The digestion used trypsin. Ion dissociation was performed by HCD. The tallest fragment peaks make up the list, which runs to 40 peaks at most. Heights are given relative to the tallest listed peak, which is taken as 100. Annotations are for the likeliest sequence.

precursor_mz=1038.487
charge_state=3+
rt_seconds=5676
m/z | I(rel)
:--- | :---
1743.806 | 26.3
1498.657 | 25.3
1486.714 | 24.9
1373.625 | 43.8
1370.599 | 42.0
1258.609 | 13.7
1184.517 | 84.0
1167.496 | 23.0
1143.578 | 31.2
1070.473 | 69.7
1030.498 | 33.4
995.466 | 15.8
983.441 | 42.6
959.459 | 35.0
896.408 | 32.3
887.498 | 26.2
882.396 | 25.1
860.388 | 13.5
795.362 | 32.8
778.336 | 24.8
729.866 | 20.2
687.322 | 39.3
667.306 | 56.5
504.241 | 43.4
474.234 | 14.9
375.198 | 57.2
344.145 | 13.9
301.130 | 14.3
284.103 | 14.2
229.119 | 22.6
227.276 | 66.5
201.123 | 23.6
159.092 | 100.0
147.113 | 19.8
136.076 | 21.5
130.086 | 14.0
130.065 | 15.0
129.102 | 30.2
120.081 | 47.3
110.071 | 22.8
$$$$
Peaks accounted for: [(159.092, "imm. W"), (1184.517, "y11+"), (1070.473, "y10+"), (375.198, "y4+"), (667.306, "y6+"), (120.081, "imm. F"), (1373.625, "b14+"), (504.241, "y5+"), (983.441, "y9+"), (1370.599, "y12+"), (687.322, "b14++"), (959.459, "b10+"), (1030.498, "b11+"), (795.362, "y7+"), (896.408, "y8+"), (1143.578, "b12+"), (129.102, "y1-H2O+"), (1743.806, "b18+"), (1498.657, "y14+"), (1486.714, "b15+"), (778.336, "y7-NH3+"), (201.123, "int(SI)"), (1167.496, "y11-NH3+"), (110.071, "imm. H"), (229.119, "int(ID)"), (136.076, "imm. Y"), (147.113, "y1+"), (474.234, "b5-H2O+"), (301.130, "int(WN)"), (130.086, "y1-NH3+"), (344.145, "int(IDD)"), (1258.609, "b13+"), (860.388, "b9+")]
Ranked matches:
  FGSSISGSHVAIDDIEGAWNSSTQYEGGNK (90%)
Calculated mass: 3112.4010 Da
Intensity explained: 86%
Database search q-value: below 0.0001
Observed mass: 3112.439 Da